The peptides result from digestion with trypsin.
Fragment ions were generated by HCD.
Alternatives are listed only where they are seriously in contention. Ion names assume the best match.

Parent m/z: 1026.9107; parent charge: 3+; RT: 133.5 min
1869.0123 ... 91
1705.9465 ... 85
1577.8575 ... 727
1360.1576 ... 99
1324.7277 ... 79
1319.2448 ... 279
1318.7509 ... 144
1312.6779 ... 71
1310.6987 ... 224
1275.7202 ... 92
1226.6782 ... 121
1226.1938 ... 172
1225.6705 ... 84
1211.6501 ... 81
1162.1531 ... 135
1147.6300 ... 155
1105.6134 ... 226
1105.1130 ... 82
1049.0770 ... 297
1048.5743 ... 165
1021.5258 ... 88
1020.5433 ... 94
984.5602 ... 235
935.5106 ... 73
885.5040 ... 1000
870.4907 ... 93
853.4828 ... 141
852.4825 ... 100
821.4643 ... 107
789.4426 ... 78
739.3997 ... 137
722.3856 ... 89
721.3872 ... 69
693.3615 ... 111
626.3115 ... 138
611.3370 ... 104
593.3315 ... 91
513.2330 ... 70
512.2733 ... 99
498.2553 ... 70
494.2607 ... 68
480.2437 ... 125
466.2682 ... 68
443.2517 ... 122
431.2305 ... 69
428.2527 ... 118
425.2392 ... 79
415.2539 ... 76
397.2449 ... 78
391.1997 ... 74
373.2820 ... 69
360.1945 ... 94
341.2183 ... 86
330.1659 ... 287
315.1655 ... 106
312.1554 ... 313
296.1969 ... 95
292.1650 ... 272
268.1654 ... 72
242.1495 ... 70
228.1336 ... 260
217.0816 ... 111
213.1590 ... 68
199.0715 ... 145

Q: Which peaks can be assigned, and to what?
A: {"y3 +LLK": 373.28, "y8": 885.50, "y9 +V": 984.56, "y10 +Y": 1147.63, "y11 +Y": 1310.70, "y14 +PGI": 1577.86, "y14(2+)": 789.44, "y15 +K": 1705.95, "y15(2+)": 853.48, "y16 +Y": 1869.01, "y19(2+) +GAV": 1048.57, "y20(2+) +L": 1105.11, "y22(2+) +QL": 1225.67, "y24(2+) +SV": 1318.75, "b2 +ES": 217.08, "b3 +L": 330.17, "b4 +I": 443.25, "b8": 870.49, "b2-18": 199.07, "b3-18": 312.16, "b4-18": 425.24, "b5-18": 512.27, "b6-18": 611.34, "b7-18": 739.40, "b8-18": 852.48, "a4": 415.25, "VQ internal": 228.13, "QL internal": 242.15, "PGI internal": 268.17, "YK internal": 292.17, "SVQ internal": 315.17, "VQL internal": 341.22, "YVP internal": 360.19, "GAVY internal": 391.20, "ISVQ internal": 428.25, "PGIY internal": 431.23, "PANTE internal": 513.23, "PANTEL internal": 626.31, "PGIYYV internal": 693.36, "y19(2+) isotope": 1049.08, "y24(2+) isotope": 1319.24}

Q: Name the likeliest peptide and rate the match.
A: ESLISVQLLGAVYKPGIYYVPANTELLK
P(correct): 0.99

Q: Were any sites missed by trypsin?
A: It has none.

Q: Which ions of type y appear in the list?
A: y3, y8, y9, y10, y11, y14, y15, y16, y19, y20, y22 and y24.

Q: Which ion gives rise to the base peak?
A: Peak m/z 885.5040 -> y8: the last 8 residues (PANTELLK), charge 1+.